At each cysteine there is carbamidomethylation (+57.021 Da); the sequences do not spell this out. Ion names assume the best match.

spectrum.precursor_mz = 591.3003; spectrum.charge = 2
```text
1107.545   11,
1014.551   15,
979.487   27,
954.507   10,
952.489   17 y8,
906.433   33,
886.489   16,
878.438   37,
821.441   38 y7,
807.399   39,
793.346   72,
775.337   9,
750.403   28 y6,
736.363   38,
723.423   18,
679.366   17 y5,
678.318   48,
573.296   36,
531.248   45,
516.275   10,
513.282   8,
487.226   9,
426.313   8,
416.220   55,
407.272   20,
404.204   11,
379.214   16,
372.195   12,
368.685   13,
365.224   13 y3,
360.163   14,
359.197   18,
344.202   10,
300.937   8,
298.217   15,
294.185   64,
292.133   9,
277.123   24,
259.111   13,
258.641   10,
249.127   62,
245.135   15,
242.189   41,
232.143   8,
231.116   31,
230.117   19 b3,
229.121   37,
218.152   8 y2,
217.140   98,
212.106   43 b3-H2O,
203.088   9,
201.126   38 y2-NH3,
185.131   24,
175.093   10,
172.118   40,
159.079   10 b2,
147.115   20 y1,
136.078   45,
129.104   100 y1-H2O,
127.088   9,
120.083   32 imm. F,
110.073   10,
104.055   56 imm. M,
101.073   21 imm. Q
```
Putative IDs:
1. ASAMAAWQFAK - almost certain, 99%
Mods: none
Elemental formula: C54H80N14O14S
Error: +13.6 ppm
Intensity explained: 27%
Bonds covered: 8 of 10
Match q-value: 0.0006
From protein: Aldo/keto reductase (RAK27_17300, A0AAW9K0N8)
Organism: Carnobacterium maltaromaticum
Precursor neutral mass: 1180.586 Da
Termini: one end was not made by the enzyme

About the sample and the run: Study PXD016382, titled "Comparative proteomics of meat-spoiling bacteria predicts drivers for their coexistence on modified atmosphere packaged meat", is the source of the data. The protein sample was treated with trypsin for digestion. MS/MS on Q Exactive HF-X, fragmentation by HCD.